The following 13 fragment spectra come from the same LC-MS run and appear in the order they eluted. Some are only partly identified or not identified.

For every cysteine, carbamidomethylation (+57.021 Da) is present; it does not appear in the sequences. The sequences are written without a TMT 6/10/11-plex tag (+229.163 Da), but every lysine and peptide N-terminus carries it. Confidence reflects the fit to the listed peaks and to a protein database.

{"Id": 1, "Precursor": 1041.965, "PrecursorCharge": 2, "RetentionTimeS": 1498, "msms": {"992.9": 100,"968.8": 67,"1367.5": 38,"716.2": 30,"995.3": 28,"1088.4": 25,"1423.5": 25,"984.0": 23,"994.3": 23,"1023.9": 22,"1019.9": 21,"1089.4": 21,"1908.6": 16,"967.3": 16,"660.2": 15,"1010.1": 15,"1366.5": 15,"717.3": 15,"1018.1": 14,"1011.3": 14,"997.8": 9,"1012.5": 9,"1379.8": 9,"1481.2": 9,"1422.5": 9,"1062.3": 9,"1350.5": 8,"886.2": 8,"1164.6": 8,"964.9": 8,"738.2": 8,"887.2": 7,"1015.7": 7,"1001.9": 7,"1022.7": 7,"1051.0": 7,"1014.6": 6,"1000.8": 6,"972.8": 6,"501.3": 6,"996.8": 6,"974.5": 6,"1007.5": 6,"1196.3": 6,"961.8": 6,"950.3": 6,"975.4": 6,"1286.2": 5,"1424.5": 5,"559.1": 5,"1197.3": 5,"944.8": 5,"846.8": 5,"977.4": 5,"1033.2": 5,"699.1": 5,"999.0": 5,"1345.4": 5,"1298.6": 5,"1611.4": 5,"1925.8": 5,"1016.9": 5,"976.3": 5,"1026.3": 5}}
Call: QNSTPESDYDNTPNDR picked at isotope +1 (70%) / another sequence or form (30%)
Peak labels: 559.1 b3; 660.2 b4; 716.2 y6; 717.3 y6 M+1; 886.2 b6; 977.4 y8-NH3; 994.3 y8; 1088.4 b8; 1089.4 b8 M+1; 1196.3 y10; 1197.3 y10 M+1; 1366.5 b10; 1422.5 y12

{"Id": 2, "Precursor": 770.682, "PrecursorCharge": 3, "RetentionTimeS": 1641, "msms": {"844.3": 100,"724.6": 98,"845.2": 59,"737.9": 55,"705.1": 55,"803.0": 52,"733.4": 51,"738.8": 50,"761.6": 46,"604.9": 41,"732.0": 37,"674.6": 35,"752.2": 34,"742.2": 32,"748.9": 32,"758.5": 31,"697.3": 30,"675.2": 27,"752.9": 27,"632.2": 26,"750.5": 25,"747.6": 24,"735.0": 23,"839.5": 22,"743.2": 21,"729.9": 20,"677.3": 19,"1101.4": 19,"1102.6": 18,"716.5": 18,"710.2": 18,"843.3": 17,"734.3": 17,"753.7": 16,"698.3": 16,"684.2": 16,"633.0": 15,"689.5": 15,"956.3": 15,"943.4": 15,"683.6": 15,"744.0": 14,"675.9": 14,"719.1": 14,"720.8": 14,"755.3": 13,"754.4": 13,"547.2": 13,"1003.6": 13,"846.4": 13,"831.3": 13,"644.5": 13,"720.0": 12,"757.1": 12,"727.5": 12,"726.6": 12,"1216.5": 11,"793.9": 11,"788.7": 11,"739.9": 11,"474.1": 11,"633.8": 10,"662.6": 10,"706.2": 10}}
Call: EDCAPPGHDGTVPDAAGEER picked at isotope +1 (99%)
Calculated mass: 2308.0229 Da; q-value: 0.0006; Residues the ladder does not order: E1-D2, C3-A4, P6-G7, G10-T11, P13-D14, A15-E18, E19-R20
Peak labels: 474.1 b2; 547.2 b8²⁺; 604.9 b9²⁺; 632.2 y6; 677.3 y13²⁺ or a4; 683.6 b11²⁺; 705.1 b4; 706.2 b4 M+1; 733.4 b12²⁺; 754.4 y15²⁺; 803.0 y16²⁺; 839.5 b14²⁺; 844.3 y8; 845.2 y8 M+1; 943.4 y9; 956.3 b7; 1003.6 b18²⁺; 1101.4 y11; 1216.5 y12

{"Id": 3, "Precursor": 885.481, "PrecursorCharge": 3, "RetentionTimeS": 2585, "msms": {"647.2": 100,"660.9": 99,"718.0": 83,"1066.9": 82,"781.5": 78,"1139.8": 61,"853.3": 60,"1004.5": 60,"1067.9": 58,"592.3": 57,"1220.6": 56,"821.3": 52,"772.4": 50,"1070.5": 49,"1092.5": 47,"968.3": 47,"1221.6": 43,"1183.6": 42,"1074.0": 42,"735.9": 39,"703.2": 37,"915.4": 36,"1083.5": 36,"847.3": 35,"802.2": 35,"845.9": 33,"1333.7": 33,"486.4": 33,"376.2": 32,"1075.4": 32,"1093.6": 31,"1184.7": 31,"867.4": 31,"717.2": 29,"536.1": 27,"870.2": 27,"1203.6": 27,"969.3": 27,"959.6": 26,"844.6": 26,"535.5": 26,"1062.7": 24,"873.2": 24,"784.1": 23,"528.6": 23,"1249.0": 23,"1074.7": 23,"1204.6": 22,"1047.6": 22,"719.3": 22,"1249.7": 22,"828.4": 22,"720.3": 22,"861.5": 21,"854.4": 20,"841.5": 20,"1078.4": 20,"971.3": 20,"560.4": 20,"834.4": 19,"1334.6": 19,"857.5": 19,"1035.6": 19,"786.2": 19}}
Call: YEPQSHVLHIQGSTEASAIK picked at isotope +1 (99%)
Calculated mass: 2652.4277 Da; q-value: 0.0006; Residues the ladder does not order: Y1-E2, P3-S5
Peak labels: 376.2 y1; 486.4 b6²⁺; 528.6 y13³⁺; 560.4 y3; 592.3 b8²⁺; 647.2 y4; 660.9 b9²⁺; 717.2 b10²⁺; 735.9 y12²⁺; 781.5 b11²⁺; 834.4 b5; 844.6 b13-H2O²⁺; 847.3 y6; 853.3 b13²⁺; 959.6 b15-H2O²⁺; 968.3 b15²⁺; 971.3 b6; 1004.5 b16²⁺; 1035.6 y8; 1047.6 b17²⁺; 1066.9 y18²⁺; 1070.5 b7; 1083.5 b18²⁺; 1092.5 y9; 1093.6 y9 M+1; 1139.8 b19²⁺; 1183.6 b8; 1184.7 b8 M+1; 1203.6 y10-NH3; 1204.6 y10-NH3 M+1; 1220.6 y10; 1221.6 y10 M+1; 1333.7 y11; 1334.6 y11 M+1

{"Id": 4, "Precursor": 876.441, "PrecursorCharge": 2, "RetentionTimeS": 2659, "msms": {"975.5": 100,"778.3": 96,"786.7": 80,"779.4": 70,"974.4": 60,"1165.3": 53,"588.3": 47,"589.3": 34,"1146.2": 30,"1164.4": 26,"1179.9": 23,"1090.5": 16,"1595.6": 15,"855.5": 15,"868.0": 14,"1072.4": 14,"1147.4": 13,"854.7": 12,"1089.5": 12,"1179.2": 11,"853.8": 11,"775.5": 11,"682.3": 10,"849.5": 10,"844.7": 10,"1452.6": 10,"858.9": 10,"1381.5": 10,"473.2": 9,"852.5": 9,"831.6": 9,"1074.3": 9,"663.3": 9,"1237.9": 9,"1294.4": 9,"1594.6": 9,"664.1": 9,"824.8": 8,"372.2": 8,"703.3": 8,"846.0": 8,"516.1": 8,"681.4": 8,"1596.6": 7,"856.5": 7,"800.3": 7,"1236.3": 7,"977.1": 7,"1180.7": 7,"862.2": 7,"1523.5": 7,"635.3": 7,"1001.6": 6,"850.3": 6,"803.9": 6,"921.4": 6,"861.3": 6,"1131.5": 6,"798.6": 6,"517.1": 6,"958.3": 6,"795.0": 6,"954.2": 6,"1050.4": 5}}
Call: AASGFN[Deamidated]AAEDAQTLR (99%)
Calculated mass: 1750.8689 Da; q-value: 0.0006; Residues the ladder does not order: A1-A2, S3-G4, A8-E9, A11-R15
Peak labels: 372.2 b2; 516.1 b4; 588.3 y5; 635.3 a5; 663.3 b5; 703.3 y6; 778.3 b6; 849.5 b7; 850.3 b7 M+1; 974.4 y9; 1072.4 y10-NH3; 1089.5 y10; 1164.4 b10

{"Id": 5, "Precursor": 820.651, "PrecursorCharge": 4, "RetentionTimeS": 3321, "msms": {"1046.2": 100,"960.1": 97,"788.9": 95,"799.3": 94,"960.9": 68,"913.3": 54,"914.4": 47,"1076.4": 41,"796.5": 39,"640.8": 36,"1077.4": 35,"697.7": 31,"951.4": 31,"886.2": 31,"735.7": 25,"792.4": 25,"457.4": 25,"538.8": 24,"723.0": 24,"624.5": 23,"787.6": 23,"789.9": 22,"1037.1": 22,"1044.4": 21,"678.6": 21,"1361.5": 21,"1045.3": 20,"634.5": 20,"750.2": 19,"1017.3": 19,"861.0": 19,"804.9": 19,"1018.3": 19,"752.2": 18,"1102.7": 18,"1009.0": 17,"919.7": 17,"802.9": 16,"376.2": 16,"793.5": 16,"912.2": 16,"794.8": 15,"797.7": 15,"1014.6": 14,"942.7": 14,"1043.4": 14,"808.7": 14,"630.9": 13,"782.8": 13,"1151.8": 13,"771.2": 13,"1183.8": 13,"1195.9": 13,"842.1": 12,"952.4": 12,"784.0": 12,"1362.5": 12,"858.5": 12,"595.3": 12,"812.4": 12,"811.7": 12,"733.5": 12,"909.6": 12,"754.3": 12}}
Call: QATYGYYLGNPTEFHDTSDHQTFK picked at isotope +1 (95%) / QATYGYYLGN[Deamidated]PTEFHDTSDHQTFK (5%)
Calculated mass: 3277.5722 Da; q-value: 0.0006; Residues the ladder does not order: Q1-G5, L8-G9, P11-T12, H15-D16, T17-D19, Q21-F23
Peak labels for the first candidate: 376.2 y1; 723.0 y10²⁺; 750.2 b5; 752.2 y4; 796.5 y11²⁺; 861.0 y12²⁺; 913.3 b6; 960.1 y14²⁺; 1017.3 y15²⁺; 1044.4 b16²⁺; 1076.4 b7; 1077.4 b7 M+1; 1183.8 y18²⁺; 1195.9 b19²⁺

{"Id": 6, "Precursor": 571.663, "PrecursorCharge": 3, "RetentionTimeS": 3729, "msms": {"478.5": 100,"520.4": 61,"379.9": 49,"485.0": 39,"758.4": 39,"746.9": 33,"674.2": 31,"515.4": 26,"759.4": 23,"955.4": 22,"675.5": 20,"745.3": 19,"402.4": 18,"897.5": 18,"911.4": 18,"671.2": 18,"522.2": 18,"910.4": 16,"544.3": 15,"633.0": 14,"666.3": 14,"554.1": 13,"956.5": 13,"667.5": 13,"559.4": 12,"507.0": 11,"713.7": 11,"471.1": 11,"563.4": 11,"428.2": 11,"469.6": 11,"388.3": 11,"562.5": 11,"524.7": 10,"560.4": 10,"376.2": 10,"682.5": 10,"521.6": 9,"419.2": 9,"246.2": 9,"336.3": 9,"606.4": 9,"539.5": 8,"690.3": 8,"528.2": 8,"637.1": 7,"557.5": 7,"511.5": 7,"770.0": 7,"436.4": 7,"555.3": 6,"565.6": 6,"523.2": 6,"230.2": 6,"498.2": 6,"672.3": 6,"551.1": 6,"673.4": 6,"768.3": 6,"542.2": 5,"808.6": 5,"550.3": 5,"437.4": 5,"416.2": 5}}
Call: TLQVSPLAN[Deamidated]GDLVR (75%) / another sequence or form (25%)
Peak labels: 379.9 b5²⁺; 416.2 a2; 478.5 y9²⁺; 485.0 b7²⁺; 520.4 b8²⁺; 522.2 y10²⁺; 542.2 y5-NH3; 544.3 a3; 559.4 y5; 565.6 p-H2O³⁺; 606.4 b10²⁺; 674.2 y6; 745.3 y7; 758.4 b5; 759.4 b5 M+1; 770.0 b13²⁺; 955.4 y9; 956.5 y9 M+1

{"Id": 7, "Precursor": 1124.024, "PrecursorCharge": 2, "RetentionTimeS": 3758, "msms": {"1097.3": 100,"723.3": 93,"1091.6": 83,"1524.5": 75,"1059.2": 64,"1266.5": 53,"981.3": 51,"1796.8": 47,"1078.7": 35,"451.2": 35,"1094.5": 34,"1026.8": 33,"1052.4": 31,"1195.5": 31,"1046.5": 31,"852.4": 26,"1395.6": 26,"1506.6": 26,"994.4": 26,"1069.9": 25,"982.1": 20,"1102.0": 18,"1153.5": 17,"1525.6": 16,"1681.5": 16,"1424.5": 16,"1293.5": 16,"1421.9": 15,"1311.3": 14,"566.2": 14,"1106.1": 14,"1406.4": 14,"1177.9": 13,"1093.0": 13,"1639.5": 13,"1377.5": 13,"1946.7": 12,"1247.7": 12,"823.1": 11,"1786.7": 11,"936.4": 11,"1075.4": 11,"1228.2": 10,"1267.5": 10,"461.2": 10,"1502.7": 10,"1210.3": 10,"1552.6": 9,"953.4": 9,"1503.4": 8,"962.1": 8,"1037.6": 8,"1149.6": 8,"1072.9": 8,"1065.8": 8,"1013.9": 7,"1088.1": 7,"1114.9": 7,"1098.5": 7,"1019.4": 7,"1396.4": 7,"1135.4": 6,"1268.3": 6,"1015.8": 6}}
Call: ACFDEEATGTIQEDYLR (99%)
Calculated mass: 2246.0364 Da; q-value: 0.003; Residues the ladder does not order: Y15-R17
Peak labels: 451.2 y3; 461.2 b2; 566.2 y4; 723.3 b4; 823.1 y6; 852.4 b5; 936.4 y7; 953.4 a6; 981.3 b6; 1019.4 y8-H2O; 1037.6 y8; 1052.4 b7; 1094.5 y9; 1114.9 p-H2O²⁺; 1135.4 b8-H2O; 1153.5 b8; 1195.5 y10; 1210.3 b9; 1266.5 y11; 1267.5 y11 M+1; 1293.5 b10-H2O; 1311.3 b10; 1395.6 y12; 1396.4 y12 M+1; 1424.5 b11; 1506.6 y13-H2O; 1524.5 y13; 1525.6 y13 M+1; 1552.6 b12; 1639.5 y14; 1681.5 b13; 1786.7 y15; 1796.8 b14; 1946.7 y16

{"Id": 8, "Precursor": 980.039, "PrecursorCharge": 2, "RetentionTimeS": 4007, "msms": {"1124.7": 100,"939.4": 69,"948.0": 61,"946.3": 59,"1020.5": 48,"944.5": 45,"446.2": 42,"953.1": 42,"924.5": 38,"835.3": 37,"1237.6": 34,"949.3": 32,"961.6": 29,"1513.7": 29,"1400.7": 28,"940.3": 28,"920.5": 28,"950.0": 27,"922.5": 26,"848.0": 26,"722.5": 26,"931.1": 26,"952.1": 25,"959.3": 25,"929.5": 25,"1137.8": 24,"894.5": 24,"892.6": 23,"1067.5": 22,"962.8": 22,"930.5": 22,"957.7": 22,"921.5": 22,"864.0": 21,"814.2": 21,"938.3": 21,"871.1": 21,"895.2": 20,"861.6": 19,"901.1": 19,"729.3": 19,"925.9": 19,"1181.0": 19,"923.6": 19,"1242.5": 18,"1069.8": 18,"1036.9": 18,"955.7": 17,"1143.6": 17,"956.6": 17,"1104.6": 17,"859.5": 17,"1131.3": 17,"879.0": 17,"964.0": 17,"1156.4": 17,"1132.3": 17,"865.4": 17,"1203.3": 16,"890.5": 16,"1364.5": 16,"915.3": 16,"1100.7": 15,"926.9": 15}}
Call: TDIYIGGAPPEILQSR (85%) / another sequence or form (15%)
Calculated mass: 1958.0676 Da; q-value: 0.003; Residues the ladder does not order: T1-D2, P9-R16
Peak labels: 446.2 b2; 722.5 b4; 835.3 b5; 892.6 b6; 939.4 y8; 940.3 y8 M+1; 949.3 b7; 1020.5 b8; 1067.5 y10; 1124.7 y11; 1237.6 y12; 1400.7 y13; 1513.7 y14

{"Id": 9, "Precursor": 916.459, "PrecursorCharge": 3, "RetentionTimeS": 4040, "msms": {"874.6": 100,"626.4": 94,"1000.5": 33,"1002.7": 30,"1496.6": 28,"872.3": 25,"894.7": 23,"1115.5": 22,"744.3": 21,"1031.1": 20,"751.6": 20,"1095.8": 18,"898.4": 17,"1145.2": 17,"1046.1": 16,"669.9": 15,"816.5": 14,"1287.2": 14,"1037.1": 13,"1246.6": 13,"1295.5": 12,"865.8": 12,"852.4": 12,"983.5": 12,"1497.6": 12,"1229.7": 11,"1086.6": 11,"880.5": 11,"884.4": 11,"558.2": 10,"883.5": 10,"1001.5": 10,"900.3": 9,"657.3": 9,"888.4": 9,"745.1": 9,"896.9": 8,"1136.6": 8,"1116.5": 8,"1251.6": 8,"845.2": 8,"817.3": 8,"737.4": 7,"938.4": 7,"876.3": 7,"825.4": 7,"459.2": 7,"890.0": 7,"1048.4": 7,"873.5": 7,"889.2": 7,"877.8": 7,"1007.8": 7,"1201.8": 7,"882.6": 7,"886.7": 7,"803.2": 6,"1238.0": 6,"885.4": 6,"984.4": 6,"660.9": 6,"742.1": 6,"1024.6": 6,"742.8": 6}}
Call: TRPEFYLN[Deamidated]SYMDQQSVVNAVR (95%)
Calculated mass: 2746.3588 Da; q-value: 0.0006; Residues the ladder does not order: T1-L7
Peak labels: 459.2 y4; 558.2 y5; 626.4 b8²⁺; 657.3 y6; 669.9 b9²⁺; 744.3 y7; 745.1 y7 M+1; 751.6 b10²⁺; 865.8 b12-NH3²⁺ or b12-H2O²⁺; 872.3 y8; 873.5 y8 M+1; 874.6 b12²⁺; 938.4 b13²⁺; 983.5 y9-NH3; 984.4 y9-NH3 M+1; 1000.5 y9; 1001.5 y9 M+1; 1002.7 b14²⁺; 1037.1 b15-H2O²⁺; 1046.1 b15²⁺; 1086.6 b16-H2O²⁺; 1095.8 b16²⁺; 1115.5 y10; 1116.5 y10 M+1; 1136.6 b7; 1145.2 b17²⁺; 1201.8 b18²⁺; 1238.0 b19²⁺; 1246.6 y11; 1251.6 b8; 1287.2 b20²⁺; 1496.6 y13; 1497.6 y13 M+1

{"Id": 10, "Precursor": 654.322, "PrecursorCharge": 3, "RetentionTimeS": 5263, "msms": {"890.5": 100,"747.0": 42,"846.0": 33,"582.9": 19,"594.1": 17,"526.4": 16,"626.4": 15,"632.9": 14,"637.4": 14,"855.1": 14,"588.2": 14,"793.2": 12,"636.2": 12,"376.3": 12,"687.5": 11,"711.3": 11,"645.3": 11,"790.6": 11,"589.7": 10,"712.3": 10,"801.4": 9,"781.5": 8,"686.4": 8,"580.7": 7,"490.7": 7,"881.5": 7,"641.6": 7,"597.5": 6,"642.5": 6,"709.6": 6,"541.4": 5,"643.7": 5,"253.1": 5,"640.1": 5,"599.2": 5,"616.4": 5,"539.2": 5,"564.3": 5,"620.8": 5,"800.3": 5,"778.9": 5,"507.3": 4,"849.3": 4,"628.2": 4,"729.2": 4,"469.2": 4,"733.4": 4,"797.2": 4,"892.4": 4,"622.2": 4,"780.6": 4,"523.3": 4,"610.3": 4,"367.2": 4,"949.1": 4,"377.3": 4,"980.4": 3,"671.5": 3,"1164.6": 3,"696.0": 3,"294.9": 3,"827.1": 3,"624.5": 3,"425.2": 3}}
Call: FQSSAVMALQEASEAY (90%)
Calculated mass: 1959.9451 Da; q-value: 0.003; Residues the ladder does not order: F1-M7, Q10-E11
Peak labels: 253.1 y2; 469.2 y4; 526.4 b8²⁺; 564.3 a3; 582.9 b9²⁺; 711.3 b11²⁺; 733.4 b5-NH3; 747.0 b12²⁺; 781.5 b13-H2O²⁺; 790.6 b13²⁺; 846.0 b14-H2O²⁺; 855.1 b14²⁺; 890.5 b15²⁺; 980.4 b7; 1164.6 b9

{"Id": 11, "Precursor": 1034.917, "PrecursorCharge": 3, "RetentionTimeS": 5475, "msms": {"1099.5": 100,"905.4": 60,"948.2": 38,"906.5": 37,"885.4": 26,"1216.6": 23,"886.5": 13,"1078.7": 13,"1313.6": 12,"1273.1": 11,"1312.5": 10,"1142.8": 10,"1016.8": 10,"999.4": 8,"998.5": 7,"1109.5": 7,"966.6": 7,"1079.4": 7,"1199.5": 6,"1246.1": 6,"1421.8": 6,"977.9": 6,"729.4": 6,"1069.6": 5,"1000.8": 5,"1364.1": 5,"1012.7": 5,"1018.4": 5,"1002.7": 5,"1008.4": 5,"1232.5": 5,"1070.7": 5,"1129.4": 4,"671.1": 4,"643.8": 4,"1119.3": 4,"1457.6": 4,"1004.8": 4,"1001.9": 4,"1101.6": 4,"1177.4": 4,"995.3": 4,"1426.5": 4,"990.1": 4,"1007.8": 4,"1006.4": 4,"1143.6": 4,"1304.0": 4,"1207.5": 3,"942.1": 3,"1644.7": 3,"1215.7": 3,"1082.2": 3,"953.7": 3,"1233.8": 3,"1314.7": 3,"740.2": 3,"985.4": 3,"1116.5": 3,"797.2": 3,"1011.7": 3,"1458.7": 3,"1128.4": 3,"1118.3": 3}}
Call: SYAVVGVPPDIM[Oxidation]GIGPAYAIPVALEK picked at isotope +1 (35%) / SYAVVGVPP[Oxidation]DIMGIGPAYAIPVALEK picked at isotope +1 (25%) / SYAVVGVP[Oxidation]PDIMGIGPAYAIPVALEK picked at isotope +1 (20%) / another sequence or form (20%)
Peak labels for the first candidate: 885.4 y6; 886.5 y6 M+1; 905.4 b7; 906.5 b7 M+1; 998.5 y7; 1016.8 b18²⁺; 1069.6 y8; 1099.5 b9; 1644.7 b14

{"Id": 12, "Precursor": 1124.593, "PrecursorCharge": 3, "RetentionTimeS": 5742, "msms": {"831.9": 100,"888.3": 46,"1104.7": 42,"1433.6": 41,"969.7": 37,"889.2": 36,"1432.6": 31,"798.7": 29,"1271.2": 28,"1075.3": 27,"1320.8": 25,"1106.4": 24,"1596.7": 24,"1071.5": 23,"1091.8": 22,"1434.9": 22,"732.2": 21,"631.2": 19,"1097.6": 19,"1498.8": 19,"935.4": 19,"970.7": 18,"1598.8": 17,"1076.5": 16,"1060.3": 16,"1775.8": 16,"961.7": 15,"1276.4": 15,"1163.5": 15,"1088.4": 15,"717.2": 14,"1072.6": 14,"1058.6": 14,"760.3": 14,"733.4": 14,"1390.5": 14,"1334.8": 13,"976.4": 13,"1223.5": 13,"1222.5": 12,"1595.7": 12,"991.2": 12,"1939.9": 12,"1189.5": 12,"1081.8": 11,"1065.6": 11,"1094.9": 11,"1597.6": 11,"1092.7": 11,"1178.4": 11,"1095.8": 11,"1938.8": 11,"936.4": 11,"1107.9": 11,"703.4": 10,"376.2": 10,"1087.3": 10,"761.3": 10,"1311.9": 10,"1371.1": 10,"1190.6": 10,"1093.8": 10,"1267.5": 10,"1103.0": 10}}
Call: TWQTAATSLSASNLIYPIFVTDGPDDK picked at isotope +2 (70%) / TWQTAATSLSASN[Deamidated]LIYPIFVTDGPDDK picked at isotope +1 (25%)
Peak labels for the first candidate: 376.2 y1; 703.4 y4; 760.3 y5; 831.9 b14²⁺; 888.3 b6 or b15²⁺; 969.7 b16²⁺; 976.4 y7; 1058.6 b8-H2O or y8-NH3; 1065.6 b18-H2O²⁺; 1075.3 y8; 1189.5 b9; 1190.6 b9 M+1; 1222.5 y9; 1276.4 b10; 1432.6 y11; 1595.7 y12

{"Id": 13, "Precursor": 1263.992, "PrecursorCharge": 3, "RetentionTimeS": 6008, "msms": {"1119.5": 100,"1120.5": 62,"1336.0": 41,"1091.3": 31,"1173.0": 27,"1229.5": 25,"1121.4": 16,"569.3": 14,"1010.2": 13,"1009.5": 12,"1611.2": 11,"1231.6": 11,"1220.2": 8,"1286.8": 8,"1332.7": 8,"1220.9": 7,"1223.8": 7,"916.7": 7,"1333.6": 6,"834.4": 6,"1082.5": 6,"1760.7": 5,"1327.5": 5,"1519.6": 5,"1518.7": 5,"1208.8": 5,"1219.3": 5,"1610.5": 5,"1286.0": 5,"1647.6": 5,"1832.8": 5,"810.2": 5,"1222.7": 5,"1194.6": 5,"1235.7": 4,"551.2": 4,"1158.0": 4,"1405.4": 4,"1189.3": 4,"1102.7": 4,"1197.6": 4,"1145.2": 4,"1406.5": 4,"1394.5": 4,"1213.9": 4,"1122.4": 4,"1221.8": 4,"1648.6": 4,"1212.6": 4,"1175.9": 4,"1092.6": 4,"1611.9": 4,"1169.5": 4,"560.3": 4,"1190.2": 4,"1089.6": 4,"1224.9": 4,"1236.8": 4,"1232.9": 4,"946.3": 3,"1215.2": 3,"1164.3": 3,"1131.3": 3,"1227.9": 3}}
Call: ATVFSVEQENALELADAYYLGGVPPDQLPPSLR picked at isotope +1 (90%)
Calculated mass: 3787.9512 Da; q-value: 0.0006; Residues the ladder does not order: A1-V6, E7-L12, E13-L14, A15-A17, G21-V23, P24-L28, P29-R33
Peak labels: 560.3 y10²⁺; 569.3 y5; 834.4 b6; 1009.5 b17²⁺; 1091.3 b18²⁺ or b8; 1119.5 y10; 1120.5 y10 M+1; 1173.0 b19²⁺; 1220.2 b20-H2O²⁺; 1229.5 b20²⁺; 1332.7 y13; 1333.6 y13 M+1; 1336.0 b23²⁺; 1518.7 b12; 1611.2 b28²⁺; 1760.7 b14

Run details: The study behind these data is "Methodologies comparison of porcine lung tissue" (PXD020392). Origin (species): Sus scrofa domesticus. The sample: material: lung tissue; tmt mix: control and hydrogen sulfide inhalation lung samples; fraction: fraction 4. Digest: trypsin. Instrument: Orbitrap Fusion Lumos, CID. Fragment masses are of low resolution, good to about 0.5 m/z.